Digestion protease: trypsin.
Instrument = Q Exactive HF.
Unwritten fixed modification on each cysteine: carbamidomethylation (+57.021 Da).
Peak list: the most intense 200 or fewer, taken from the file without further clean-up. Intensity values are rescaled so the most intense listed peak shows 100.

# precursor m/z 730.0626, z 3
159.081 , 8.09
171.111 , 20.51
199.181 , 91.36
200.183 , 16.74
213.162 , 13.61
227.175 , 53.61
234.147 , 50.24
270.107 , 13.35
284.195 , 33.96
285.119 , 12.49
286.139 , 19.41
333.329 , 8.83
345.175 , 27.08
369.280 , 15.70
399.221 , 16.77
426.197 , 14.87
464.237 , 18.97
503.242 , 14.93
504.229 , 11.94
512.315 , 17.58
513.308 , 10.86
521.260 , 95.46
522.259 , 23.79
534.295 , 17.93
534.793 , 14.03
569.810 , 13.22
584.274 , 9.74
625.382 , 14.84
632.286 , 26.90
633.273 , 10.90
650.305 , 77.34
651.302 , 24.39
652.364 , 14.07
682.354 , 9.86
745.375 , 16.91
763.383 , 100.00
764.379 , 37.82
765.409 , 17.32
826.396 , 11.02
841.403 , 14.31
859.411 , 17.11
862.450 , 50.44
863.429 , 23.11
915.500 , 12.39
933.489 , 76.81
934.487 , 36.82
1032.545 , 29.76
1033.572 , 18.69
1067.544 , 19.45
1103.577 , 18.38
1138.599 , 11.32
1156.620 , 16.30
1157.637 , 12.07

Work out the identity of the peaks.
234.15: y_2 +SK, 464.24: y_4 +TE, 521.26: y_5 +G, 650.31: y_6 +E, 763.38: y_7 +L, 862.45: y_8 +V, 933.49: y_9 +A, 1032.55: y_10 +V, 1103.58: y_11 +A, 227.18: b_2 +II, 284.20: b_3 +G, 512.32: b_5 +ID, 625.38: b_6 +L, 1156.62: b_12, 345.18: y_3-H2O, 503.24: y_5-H2O, 504.23: y_5-NH3, 632.29: y_6-H2O, 633.27: y_6-NH3, 745.38: y_7-H2O, 1138.60: b_12-H2O, 199.18: a_2, 171.11: internal IG, 286.14: internal GID, 399.22: internal IGID, 200.18: a_2 iso1, 522.26: y_5 iso1, 764.38: y_7 iso1, 934.49: y_9 iso1

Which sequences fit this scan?
IIGIDLGTTNSAVAVLEGTESK
P(correct): 99%

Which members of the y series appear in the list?
y2, y4, y5, y6, y7, y8, y9, y10 and y11.

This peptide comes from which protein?
Chaperone protein DnaK (dnaK, Q04LY0, Streptococcus pneumoniae), residues 4 to 25.

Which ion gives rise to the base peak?
The peak at m/z 763.383 belongs to y_7, i.e. the last 7 residues (LEGTESK), charge 1+.

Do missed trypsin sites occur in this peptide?
None.